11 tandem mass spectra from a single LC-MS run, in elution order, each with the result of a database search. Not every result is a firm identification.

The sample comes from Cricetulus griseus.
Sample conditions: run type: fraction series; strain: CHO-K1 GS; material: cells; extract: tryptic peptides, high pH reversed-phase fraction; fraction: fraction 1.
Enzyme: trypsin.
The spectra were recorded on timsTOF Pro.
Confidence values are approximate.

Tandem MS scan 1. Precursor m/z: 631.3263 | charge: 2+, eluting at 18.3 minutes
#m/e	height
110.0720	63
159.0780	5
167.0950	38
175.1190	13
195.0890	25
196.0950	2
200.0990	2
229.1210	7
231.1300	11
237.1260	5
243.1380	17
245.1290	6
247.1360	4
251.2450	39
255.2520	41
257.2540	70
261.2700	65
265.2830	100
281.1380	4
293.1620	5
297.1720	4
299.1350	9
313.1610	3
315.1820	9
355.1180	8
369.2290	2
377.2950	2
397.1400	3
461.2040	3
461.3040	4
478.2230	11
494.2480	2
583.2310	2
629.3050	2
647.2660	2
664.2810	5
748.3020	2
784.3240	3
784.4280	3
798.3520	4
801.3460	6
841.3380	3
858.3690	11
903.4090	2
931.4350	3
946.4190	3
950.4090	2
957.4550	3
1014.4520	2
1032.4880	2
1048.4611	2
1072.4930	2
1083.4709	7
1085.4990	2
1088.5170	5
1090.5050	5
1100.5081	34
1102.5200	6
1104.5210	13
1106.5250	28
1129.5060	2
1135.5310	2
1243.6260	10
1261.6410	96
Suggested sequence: [TMTpro]-VGHGESSER
Confidence: fairly confident, 90%
Molecular formula: C45[13C]7H85N15[15N]2O19
Theoretical neutral mass: 1260.6383 Da
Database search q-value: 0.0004
Neutral mass: 1260.638 Da
Peak identities:
y1: 175.1190
y4: 478.2230
y6: 664.2810
y7: 801.3460
y8: 858.3690
b2: 461.3040
b5: 784.4280
y4-NH3: 461.2040
y6-NH3: 647.2660
y7-NH3: 784.3240
y8-NH3: 841.3380
parent: 1261.6410
immonium H: 110.0720

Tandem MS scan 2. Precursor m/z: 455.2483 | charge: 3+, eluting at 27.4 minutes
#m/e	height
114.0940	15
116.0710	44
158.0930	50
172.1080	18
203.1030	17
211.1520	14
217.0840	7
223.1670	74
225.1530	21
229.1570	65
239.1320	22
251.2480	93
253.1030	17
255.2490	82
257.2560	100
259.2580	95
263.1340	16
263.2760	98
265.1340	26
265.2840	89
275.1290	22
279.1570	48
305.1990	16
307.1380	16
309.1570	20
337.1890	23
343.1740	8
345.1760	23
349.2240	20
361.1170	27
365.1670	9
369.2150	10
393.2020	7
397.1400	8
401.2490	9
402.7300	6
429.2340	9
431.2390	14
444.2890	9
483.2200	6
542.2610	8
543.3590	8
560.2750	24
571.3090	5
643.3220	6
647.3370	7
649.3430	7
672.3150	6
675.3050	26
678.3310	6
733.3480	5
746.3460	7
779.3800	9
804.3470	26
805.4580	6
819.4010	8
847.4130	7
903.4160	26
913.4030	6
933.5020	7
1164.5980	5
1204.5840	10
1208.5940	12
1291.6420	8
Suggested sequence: [TMTpro]-RVEDEAQGR
Confidence: fairly confident, 90%
Molecular formula: C49[13C]7H95N17[15N]2O20
Theoretical neutral mass: 1362.7176 Da
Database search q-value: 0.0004
From protein: WD repeat-containing protein 81 (Wdr81, A0A9J7GD94)
Residues: 887-895
Neutral mass: 1362.723 Da
Peak identities:
y4: 431.2390
y5: 560.2750
y6: 675.3050
y7: 804.3470
y8: 903.4160
b4^2+: 402.7300
b5: 933.5020
y1-NH3: 158.0930
y3-NH3: 343.1740
b2-NH3: 543.3590

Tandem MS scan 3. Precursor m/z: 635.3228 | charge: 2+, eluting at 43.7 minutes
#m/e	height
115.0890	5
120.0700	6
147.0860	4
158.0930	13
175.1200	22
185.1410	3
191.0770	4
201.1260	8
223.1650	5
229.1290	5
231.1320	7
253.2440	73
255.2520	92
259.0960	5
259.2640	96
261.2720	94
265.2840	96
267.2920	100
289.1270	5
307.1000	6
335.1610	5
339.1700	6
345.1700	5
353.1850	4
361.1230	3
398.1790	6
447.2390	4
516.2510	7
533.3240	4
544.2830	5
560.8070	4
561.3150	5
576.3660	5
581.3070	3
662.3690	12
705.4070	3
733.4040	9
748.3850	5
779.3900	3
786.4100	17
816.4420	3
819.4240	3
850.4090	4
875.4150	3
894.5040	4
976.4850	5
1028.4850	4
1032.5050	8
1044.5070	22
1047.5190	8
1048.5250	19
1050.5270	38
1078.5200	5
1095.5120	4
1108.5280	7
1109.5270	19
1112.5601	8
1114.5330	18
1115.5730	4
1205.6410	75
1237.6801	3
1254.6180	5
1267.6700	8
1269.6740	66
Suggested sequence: [TMTpro]-DLEAM[Oxidation]SQR
Confidence: fairly confident, 90%
Molecular formula: C45[13C]7H89N13[15N]2O19S
Theoretical neutral mass: 1268.6355 Da
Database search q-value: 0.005
Neutral mass: 1268.631 Da
Peak identities:
y1: 175.1200
y7: 850.4090
b2: 533.3240
b3: 662.3690
b4: 733.4040
y1-NH3: 158.0930
y5-CH4SO: 544.2830
y7-CH4SO: 786.4100
b5-CH4SO: 816.4420
a4: 705.4070

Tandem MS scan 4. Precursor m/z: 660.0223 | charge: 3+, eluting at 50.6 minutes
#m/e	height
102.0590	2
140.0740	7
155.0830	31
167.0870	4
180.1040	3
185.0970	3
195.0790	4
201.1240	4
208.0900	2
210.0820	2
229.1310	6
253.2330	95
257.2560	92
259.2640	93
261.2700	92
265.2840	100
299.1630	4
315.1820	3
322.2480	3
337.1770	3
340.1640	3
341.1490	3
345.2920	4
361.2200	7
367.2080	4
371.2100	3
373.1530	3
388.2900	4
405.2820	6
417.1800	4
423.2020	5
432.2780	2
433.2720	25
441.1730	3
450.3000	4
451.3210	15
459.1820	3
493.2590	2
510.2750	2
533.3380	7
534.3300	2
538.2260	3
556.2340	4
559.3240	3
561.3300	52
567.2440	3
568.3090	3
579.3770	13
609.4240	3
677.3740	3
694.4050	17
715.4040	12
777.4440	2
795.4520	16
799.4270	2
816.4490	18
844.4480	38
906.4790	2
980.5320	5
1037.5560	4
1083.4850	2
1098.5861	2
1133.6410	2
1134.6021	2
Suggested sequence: [TMTpro]-QQPGEPGGQTDQK[TMTpro]
Confidence: confident, 99%
Molecular formula: C71[13C]14H138N20[15N]4O29
Theoretical neutral mass: 1977.0413 Da
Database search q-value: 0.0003
From protein: Trans-Golgi network integral membrane protein 2 (Tgoln2, A0A9J7GGY1)
Residues: 291-303
Neutral mass: 1977.045 Da
Peak identities:
y1: 451.3210
y2: 579.3770
y3: 694.4050
y4: 795.4520
y6: 980.5320
y7: 1037.5560
y8: 1134.6021
b1: 433.2720
b2: 561.3300
b4: 715.4040
b5: 844.4480
y3-NH3: 677.3740
y4-H2O: 777.4440
y5-NH3: 906.4790
y7-H2O^2+: 510.2750
a1: 405.2820
a2: 533.3380
a5: 816.4490
PGGQ internal: 340.1640
PGGQTD internal: 556.2340

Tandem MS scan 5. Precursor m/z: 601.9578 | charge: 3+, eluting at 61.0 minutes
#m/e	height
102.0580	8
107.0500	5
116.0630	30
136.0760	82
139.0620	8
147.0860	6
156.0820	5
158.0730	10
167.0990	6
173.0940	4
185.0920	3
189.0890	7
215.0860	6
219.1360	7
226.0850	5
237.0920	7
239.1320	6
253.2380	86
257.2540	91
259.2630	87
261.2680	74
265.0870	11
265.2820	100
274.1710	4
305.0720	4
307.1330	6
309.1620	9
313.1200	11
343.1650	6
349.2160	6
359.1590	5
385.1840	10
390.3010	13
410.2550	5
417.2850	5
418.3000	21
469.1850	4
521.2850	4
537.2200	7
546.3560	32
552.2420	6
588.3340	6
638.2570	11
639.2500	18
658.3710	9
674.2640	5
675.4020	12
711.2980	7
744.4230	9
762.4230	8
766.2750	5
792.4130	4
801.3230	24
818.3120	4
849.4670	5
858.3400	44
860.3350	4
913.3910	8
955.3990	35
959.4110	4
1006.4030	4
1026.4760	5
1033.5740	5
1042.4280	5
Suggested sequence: [TMTpro]-LQESSPGYSC[Carbamidomethyl]SER
Confidence: confident, 99%
Molecular formula: C68[13C]7H119N19[15N]2O28S
Theoretical neutral mass: 1802.8430 Da
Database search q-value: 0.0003
Neutral mass: 1802.852 Da
Peak identities:
y5: 638.2570
y6: 801.3230
y7: 858.3400
y8: 955.3990
y9: 1042.4280
b1: 418.3000
b2: 546.3560
b3: 675.4020
b5: 849.4670
b3-NH3: 658.3710
b4-H2O: 744.4230
a1: 390.3010
immonium Y: 136.0760

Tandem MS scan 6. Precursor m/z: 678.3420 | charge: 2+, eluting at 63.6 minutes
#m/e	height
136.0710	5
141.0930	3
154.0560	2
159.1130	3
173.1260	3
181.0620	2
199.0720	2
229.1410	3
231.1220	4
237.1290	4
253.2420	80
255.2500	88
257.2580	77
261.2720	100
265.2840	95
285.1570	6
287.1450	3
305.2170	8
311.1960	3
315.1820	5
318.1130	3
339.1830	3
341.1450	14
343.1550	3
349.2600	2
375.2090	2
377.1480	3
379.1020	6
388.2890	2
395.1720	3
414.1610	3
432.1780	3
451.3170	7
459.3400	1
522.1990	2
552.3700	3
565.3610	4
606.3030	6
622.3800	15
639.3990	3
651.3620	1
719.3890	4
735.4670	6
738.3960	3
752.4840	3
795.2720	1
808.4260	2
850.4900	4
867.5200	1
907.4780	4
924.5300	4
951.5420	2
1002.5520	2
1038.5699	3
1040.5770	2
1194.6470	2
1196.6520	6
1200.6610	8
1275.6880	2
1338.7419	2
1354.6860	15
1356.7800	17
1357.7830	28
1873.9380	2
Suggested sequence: [Acetyl]-M[Oxidation]QSTDLGNK[TMTpro]
Confidence: fairly confident, 90%
Molecular formula: C49[13C]7H95N13[15N]2O21S
Theoretical neutral mass: 1354.6723 Da
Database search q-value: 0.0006
Neutral mass: 1354.669 Da
Peak identities:
y1: 451.3170
y2: 565.3610
y3: 622.3800
y4: 735.4670
y5: 850.4900
y6: 951.5420
y7: 1038.5699
b2: 318.1130
b3-CH4SO: 341.1450
a3: 377.1480

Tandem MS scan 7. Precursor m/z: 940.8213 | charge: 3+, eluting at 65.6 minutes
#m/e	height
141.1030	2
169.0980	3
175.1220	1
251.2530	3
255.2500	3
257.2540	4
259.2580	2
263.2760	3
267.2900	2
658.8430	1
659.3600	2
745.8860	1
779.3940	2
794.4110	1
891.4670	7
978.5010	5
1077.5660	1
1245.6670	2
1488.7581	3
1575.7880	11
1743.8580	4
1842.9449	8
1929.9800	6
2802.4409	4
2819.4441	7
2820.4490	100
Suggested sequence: [TMTpro]-RAAQPEEETATSPAVSPPPQPAER
Confidence: fairly confident, 90%
Molecular formula: C114[13C]7H195N33[15N]2O42
Theoretical neutral mass: 2819.4374 Da
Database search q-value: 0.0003
From protein: Eukaryotic translation initiation factor 3 subunit B (Eif3b, A0A3L7HQ14)
Residues: 62-85
Neutral mass: 2819.442 Da
Peak identities:
y1: 175.1220
y7: 794.4110
y8: 891.4670
y9: 978.5010
y10: 1077.5660
y12: 1245.6670
b9^2+: 658.8430
b11: 1488.7581
b12: 1575.7880
b14: 1743.8580
b15: 1842.9449
b16: 1929.9800
b12-H2O^2+: 779.3940
parent: 2820.4490

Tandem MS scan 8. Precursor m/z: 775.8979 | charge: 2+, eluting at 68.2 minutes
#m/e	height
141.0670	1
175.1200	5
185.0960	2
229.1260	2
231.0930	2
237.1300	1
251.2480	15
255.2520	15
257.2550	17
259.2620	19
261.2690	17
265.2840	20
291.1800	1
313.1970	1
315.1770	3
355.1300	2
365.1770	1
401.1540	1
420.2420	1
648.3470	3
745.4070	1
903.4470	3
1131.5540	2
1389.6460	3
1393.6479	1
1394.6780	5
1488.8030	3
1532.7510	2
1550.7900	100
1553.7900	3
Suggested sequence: [TMTpro]-DLDC[Carbamidomethyl]QQLQAR
Confidence: fairly confident, 90%
Molecular formula: C57[13C]7H108N18[15N]2O22S
Theoretical neutral mass: 1549.7843 Da
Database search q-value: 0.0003
Neutral mass: 1549.781 Da
Peak identities:
y1: 175.1200
y7: 903.4470
y9: 1131.5540
b1: 420.2420
b3: 648.3470
y2-NH3: 229.1260
parent: 1550.7900

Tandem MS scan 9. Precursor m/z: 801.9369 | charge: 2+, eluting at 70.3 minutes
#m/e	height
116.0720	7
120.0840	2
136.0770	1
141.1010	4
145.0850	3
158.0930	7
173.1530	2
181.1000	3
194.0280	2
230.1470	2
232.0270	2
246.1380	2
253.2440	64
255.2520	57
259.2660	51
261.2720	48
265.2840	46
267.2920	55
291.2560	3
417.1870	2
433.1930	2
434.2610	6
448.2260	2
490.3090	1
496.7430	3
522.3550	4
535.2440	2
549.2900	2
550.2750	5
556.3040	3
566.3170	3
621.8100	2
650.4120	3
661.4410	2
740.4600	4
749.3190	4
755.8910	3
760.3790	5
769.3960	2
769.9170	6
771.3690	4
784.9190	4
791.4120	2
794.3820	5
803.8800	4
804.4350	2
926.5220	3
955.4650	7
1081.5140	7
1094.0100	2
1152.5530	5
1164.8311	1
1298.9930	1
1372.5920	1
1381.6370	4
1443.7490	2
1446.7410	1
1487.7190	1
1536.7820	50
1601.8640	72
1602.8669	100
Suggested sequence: [TMTpro]-EDQEFQAK[TMTpro]
Confidence: fairly confident, 90%
Molecular formula: C58[13C]14H113N13[15N]4O23
Theoretical neutral mass: 1601.8546 Da
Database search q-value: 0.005
From protein: p125 (Xpc, G3GS15)
Residues: 608-615
Neutral mass: 1601.859 Da
Peak identities:
y2: 522.3550
y3: 650.4120
y5: 926.5220
b1: 434.2610
b2: 549.2900
b6: 1081.5140
b7: 1152.5530
parent: 1602.8669

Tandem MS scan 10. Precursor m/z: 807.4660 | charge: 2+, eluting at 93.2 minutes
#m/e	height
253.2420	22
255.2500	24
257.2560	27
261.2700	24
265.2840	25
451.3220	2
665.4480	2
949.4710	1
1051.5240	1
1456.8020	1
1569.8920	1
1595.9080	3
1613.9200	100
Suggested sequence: [TMTpro]-EDGTLETLK[TMTpro]
Confidence: fairly confident, 90%
Molecular formula: C58[13C]14H122N12[15N]4O24
Theoretical neutral mass: 1612.9169 Da
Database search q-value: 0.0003
Neutral mass: 1612.917 Da
Peak identities:
y1: 451.3220
y3: 665.4480
b6: 949.4710
parent: 1613.9200

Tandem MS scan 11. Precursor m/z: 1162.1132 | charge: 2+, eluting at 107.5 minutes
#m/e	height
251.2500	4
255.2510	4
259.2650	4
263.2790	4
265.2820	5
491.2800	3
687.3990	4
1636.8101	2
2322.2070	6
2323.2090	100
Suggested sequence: [TMTpro]-ADPVPPPTSVDDTPEVLNR
Confidence: tentative, 60%
Neutral mass: 2322.212 Da
Peak identities:
y15: 1636.8101
b2: 491.2800
b4: 687.3990
parent: 2323.2090